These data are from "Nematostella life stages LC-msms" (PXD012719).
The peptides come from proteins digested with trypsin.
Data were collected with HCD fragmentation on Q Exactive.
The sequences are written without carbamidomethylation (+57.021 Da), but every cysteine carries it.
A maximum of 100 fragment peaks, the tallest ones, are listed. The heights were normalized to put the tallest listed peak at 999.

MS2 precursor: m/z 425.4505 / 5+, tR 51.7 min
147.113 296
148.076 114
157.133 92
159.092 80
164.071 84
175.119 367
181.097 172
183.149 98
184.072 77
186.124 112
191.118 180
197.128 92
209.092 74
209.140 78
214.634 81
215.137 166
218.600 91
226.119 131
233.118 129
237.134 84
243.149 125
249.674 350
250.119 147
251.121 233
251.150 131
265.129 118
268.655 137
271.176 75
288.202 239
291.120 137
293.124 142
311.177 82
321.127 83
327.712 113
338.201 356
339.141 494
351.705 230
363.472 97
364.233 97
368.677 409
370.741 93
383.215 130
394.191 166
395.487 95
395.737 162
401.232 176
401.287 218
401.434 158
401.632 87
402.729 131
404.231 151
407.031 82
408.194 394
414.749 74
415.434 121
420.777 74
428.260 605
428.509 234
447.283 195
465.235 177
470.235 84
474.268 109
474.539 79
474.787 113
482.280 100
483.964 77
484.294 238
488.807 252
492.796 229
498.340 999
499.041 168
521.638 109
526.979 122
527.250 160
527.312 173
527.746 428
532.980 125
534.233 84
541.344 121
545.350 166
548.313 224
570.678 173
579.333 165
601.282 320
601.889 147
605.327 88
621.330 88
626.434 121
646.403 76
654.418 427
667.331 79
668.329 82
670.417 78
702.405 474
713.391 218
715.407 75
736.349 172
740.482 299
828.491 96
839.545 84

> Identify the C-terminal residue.
R (arginine).

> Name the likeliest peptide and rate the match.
{"NNGKLEQHLIHVNKPILR": 0.99}

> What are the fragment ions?
175.119 is y1, 249.674 is y4++, 271.176 is y2-NH3, 288.202 is y2, 364.233 is HLI internal, 370.741 is y6++, 383.215 is b10+++, 401.287 is y3, 447.283 is y11+++, 488.807 is y8++, 498.340 is y4, 532.980 is y13+++, 545.350 is y9++, 570.678 is y14+++, 601.889 is y10++, 626.434 is y5, 670.417 is y11++, 740.482 is y6, 839.545 is y7